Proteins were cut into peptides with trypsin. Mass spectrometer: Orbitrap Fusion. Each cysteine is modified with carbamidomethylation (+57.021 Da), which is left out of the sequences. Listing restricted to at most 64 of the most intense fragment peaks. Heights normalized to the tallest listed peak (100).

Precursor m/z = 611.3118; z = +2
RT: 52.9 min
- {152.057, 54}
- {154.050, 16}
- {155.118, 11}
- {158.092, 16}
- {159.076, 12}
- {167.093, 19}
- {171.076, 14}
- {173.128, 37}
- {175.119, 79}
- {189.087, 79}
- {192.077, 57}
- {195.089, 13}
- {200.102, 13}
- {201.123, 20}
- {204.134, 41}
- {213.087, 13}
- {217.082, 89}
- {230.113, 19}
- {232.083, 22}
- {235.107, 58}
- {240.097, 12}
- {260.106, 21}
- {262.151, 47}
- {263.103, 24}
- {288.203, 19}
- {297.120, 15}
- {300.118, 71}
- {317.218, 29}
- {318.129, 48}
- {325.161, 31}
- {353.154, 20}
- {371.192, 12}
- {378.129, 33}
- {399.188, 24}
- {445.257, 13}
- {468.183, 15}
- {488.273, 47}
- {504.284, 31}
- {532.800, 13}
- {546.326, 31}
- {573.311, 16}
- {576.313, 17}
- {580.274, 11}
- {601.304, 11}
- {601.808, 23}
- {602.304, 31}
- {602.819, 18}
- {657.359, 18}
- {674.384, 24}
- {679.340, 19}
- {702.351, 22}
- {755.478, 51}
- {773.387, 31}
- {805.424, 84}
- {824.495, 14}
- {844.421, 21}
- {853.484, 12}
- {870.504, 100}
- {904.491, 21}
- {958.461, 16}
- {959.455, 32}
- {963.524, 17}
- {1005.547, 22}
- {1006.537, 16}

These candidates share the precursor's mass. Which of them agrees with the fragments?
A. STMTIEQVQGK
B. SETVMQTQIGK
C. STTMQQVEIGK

The answer is B. Matched b and y fragment ions: 2 for A, 9 for B and 3 for C.

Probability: 0.99
Annotation: 204.13: y2, 317.22: y3, 546.33: y5, 674.38: y6, 805.42: y7, 904.49: y8, 1005.55: y9, 217.08: b2, 318.13: b3, 657.36: y6-NH3, 300.12: b3-H2O, 399.19: b4-H2O, 189.09: a2, 602.30: precursor-H2O²⁺